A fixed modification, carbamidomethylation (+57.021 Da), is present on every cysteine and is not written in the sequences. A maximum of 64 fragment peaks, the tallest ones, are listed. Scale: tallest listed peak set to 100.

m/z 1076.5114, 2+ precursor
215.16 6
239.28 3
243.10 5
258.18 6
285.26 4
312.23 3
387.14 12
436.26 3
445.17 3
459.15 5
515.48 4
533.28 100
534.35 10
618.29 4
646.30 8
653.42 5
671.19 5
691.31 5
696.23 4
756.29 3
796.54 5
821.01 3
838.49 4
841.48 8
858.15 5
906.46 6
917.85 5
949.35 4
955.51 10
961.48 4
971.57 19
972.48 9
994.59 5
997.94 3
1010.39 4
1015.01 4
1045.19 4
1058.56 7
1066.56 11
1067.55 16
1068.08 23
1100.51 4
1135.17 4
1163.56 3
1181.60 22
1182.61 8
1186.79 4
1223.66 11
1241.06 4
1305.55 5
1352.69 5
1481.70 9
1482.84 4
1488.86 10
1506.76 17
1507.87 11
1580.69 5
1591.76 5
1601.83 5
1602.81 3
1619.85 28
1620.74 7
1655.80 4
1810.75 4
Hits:
  EIVETVEEHDPVEIPCEK: 0.99
Modifications: only the fixed ones; Elemental formula: C92H146N22O35S; Precursor error: +1.9 ppm; Explained intensity: 69%; Bond coverage: 12 of 17; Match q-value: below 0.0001; From protein: DNA-directed RNA polymerase subunit Rpo6 (rpo6, A9A2B7); Protein positions: 86-103; Species: Nitrosopumilus maritimus; Measured neutral mass: 2151.008 Da; Order not fixed by the main ion series: E1-I2, P11-E13, C16-K18
Peak labels: {"533.28": "y4", "1619.85": "b14", "1181.60": "b10", "971.57": "y8", "1506.76": "b13", "1067.55": "p-H2O^2+", "1066.56": "b9", "1507.87": "b13 13C", "1223.66": "y10", "1488.86": "b13-H2O", "534.35": "y4 13C", "955.51": "y16^2+", "972.48": "y8 13C", "1481.70": "y12", "1182.61": "b10 13C", "841.48": "y14^2+", "646.30": "y5", "1620.74": "b14 13C", "258.18": "y2-H2O", "215.16": "a2", "1580.69": "y13", "653.42": "b6-H2O", "1352.69": "y11", "243.10": "b2", "1601.83": "b14-H2O", "1591.76": "a14", "1810.75": "y15", "1482.84": "y12 13C", "436.26": "y3", "1163.56": "b10-H2O"}

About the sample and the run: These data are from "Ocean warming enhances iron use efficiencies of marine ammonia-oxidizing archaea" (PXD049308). The sample was obtained from Nitrosopumilus maritimus SCM1. Sample conditions: strain: SCM1; material: whole cells; medium: trace metal clean medium with 1 mM ammonia. The protease used was trypsin. Data were collected on Orbitrap Fusion. Fragment tolerance: 0.5 m/z.